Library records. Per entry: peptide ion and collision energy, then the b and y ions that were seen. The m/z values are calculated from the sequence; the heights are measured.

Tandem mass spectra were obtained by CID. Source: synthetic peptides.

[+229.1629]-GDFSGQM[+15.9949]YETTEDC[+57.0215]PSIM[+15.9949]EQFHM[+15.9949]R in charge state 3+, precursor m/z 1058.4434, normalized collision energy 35
402.22	27	b2
459.21	18	y3
606.28	27	y4
654.30	27	y10++
693.34	18	b5
734.34	100	y5
791.83	18	y12++
821.40	27	b6
863.38	18	y6
906.87	18	y14++
957.39	27	y15++
968.43	36	b7
1010.42	64	y7
1021.92	64	y16++
1131.50	27	b8
1260.54	36	b9
1307.59	45	y10
1361.59	18	b10
1386.56	36	y22++
1426.59	36	b22++
1462.64	18	b11
1467.62	9	y11
1500.11	18	b23++
1591.68	18	b12
1706.71	45	b13
1866.74	27	b14

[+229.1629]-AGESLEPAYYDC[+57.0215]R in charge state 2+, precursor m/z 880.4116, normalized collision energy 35
301.21	6	b1
335.15	71	y2
358.23	4	b2
450.18	2	y3
487.27	20	b3
574.30	11	b4
613.24	4	y4
687.39	18	b5
730.31	1	y12++
776.30	5	y5
816.43	90	b6
847.34	3	y6
913.48	3	b7
944.39	74	y7
984.52	11	b8
1073.44	12	y8
1147.58	16	b9
1186.52	7	y9
1273.55	21	y10
1310.65	7	b10
1402.59	3	y11
1425.67	100	b11
1459.62	13	y12
1585.70	4	b12

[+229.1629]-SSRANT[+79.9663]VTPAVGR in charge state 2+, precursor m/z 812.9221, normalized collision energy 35
232.14	3	y2
331.21	4	y3
402.25	5	y4
404.23	1	b2
440.72	2	y8++
463.72	2	b6++
499.30	100	y5
513.25	3	b7++
533.26	2	y10++
560.34	13	b3
563.78	1	b8++
600.35	78	y6
612.30	3	b9++
631.37	12	b4
647.82	13	b10++
654.82	8	y12++
697.36	19	b11++
699.41	95	y7
725.87	13	b12++
745.42	26	b5
880.43	7	y8
926.43	8	b6
994.47	5	y9
1025.50	10	b7
1065.51	12	y10
1126.55	5	b8
1294.64	4	b10
1308.64	1	y12
1393.70	10	b11
1450.73	9	b12

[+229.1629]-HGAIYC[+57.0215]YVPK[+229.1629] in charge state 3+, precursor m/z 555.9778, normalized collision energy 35
237.17	6	y2++
248.15	1	b3++
376.28	3	y1
386.22	2	b5++
448.25	1	y5++
466.24	10	b6++
473.33	77	y2
529.78	3	y6++
547.77	27	b7++
572.40	5	y3
597.30	100	b8++
608.37	3	b4
735.46	3	y4
771.44	2	b5
1193.60	2	b8

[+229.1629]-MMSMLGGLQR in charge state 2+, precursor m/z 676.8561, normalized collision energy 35
303.18	3	y2
361.21	47	b1
416.26	2	y3
473.28	8	y4
492.25	26	b2
496.75	6	y9++
530.30	31	y5
579.28	29	b3
643.39	30	y6
710.32	59	b4
774.43	25	y7
823.41	55	b5
861.46	71	y8
880.43	43	b6
937.45	80	b7
992.50	100	y9
1050.53	55	b8
1178.59	40	b9

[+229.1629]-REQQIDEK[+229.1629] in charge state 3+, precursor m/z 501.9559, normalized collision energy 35
188.64	2	y1++
193.64	4	b1++
253.16	1	y2++
258.16	12	b2++
322.19	30	b3++
367.22	3	y4++
376.28	55	y1
386.27	58	b1
431.25	4	y5++
442.76	41	b5++
505.32	25	y2
515.31	11	b2
559.80	4	y7++
564.80	34	b7++
620.35	100	y3
643.37	8	b3
733.43	23	y4
771.43	9	b4
861.49	3	y5
884.52	2	b5
989.55	4	y6
999.54	10	b6
1128.58	2	b7

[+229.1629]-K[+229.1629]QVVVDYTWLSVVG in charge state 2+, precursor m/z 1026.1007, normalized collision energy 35
645.89	6	b7++
696.42	12	b8++
789.46	42	b9++
814.56	2	b3
846.00	88	b10++
889.52	60	b11++
913.62	4	b4
939.05	31	b12++
988.58	100	b13++
1012.69	4	b5
1127.72	12	b6
1290.78	4	b7
1391.83	4	b8

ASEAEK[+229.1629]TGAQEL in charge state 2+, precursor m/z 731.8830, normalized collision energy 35
288.12	24	b3
359.16	5	b4
389.20	8	y3
423.23	2	b6++
460.24	7	y4
473.76	8	b7++
488.20	16	b5
502.27	5	b8++
517.26	6	y5
537.79	13	b9++
552.81	7	y8++
588.33	9	y9++
601.81	57	b10++
618.31	54	y6
652.85	10	y10++
666.34	100	b11++
696.36	14	y11++
845.46	32	b6
946.50	24	b7
975.57	19	y7
1003.53	12	b8
1074.56	34	b9
1104.61	7	y8
1175.65	2	y9
1202.62	7	b10

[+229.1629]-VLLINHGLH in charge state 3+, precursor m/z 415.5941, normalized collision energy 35
156.08	23	y1
232.12	11	y4++
269.16	20	y2
289.15	20	y5++
326.18	24	y3
329.24	14	b1
345.69	19	y6++
402.23	12	y7++
442.32	30	b2
458.77	5	y8++
460.30	17	b6++
463.24	25	y4
488.81	57	b7++
545.35	61	b8++
555.41	100	b3
577.28	44	y5
668.49	23	b4
690.37	7	y6
782.53	15	b5

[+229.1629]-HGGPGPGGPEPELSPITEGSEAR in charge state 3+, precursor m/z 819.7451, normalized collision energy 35
246.16	2	y2
318.18	3	b5++
367.23	8	b1
375.20	2	y3
395.21	8	b7++
424.25	25	b2
462.23	3	y4
472.25	3	b9++
480.24	17	y9++
481.27	14	b3
519.25	16	y5
523.76	5	y10++
536.77	100	b10++
578.32	1	b4
585.30	7	b11++
635.35	25	b5
648.29	9	y6
649.82	68	b12++
693.35	98	y13++
706.36	88	b13++
732.40	4	b6
749.34	69	y7
789.42	18	b7
798.40	11	b15++
806.40	17	y15++
834.91	3	y16++
846.44	33	b8
854.95	14	b16++
862.43	5	y8
863.42	2	y17++
905.47	5	b17++
911.94	16	y18++
940.46	1	y19++
959.48	94	y9
969.99	15	b18++
988.98	8	y20++
998.50	3	b19++
1017.49	3	y21++
1042.02	2	b20++
1046.00	5	y22++
1046.51	60	y10
1072.54	57	b10
1106.54	8	b21++
1142.06	5	b22++
1159.60	18	y11
1288.64	3	y12
1298.63	2	b12
1385.69	36	y13
1411.72	3	b13
1498.75	5	b14
1514.73	1	y14
1611.79	2	y15
1668.81	1	y16

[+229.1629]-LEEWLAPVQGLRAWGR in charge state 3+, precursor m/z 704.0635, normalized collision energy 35
232.14	3	y2
343.25	15	b1
379.72	3	y6++
408.24	3	y7++
418.22	6	y3
472.30	28	b2
489.26	17	y4
570.33	38	y10++
601.34	55	b3
605.84	25	y11++
645.36	3	y5
662.39	23	y12++
755.43	100	y13++
758.44	3	y6
787.42	61	b4
811.47	23	b12++
815.46	4	y7
819.95	63	y14++
846.99	4	b13++
884.47	77	y15++
900.50	49	b5
940.03	8	b14++
943.52	4	y8
968.54	41	b15++
971.54	72	b6
1139.64	8	y10
1167.66	6	b8
1210.68	3	y11

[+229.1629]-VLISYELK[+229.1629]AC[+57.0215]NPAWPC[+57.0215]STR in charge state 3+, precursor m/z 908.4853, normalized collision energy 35
329.24	19	b1
363.20	2	y3
442.32	27	b2
523.23	4	y4
544.75	2	y9++
555.41	25	b3
620.28	83	y5
624.77	4	y10++
642.44	12	b4
660.28	2	y11++
702.95	53	b8++
738.47	26	b9++
805.50	8	b5
806.36	30	y6
818.48	31	b10++
838.91	18	y12++
875.50	100	b11++
877.40	36	y7
895.46	15	y13++
924.03	9	b12++
934.54	24	b6
959.98	83	y14++
974.45	55	y8
1041.51	15	y15++
1047.63	11	b7
1052.59	33	b14++
1085.02	44	y16++
1088.49	17	y9
1101.11	2	b15++
1141.57	30	y17++
1181.13	2	b16++
1198.11	56	y18++
1248.52	30	y10
1275.17	5	b18++
1319.56	23	y11
1404.89	2	b8
1475.92	2	b9
1635.95	2	b10
1676.82	2	y12
1750.00	2	b11
1918.95	1	y14

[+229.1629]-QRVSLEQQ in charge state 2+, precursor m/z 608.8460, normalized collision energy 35
275.14	4	y2
350.72	2	b4++
358.23	2	b1
407.26	10	b5++
471.78	100	b6++
514.33	13	b2
517.26	3	y4
535.81	67	b7++
613.40	1	b3
700.43	5	b4
703.36	2	y6
813.51	7	b5
859.46	7	y7
942.56	24	b6
1070.62	17	b7

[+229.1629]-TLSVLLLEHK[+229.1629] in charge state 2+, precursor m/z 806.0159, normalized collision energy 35
331.22	17	b1
376.28	65	y1
444.30	18	b2
491.32	1	y6++
513.33	100	y2
531.33	38	b3
584.37	5	y8++
618.38	4	b9++
630.40	47	b4
640.91	3	y9++
642.38	45	y3
743.49	79	b5
755.46	66	y4
856.57	82	b6
868.55	47	y5
969.65	50	b7
981.63	52	y6
1080.70	22	y7
1098.70	66	b8
1167.73	32	y8
1235.76	22	b9
1280.81	16	y9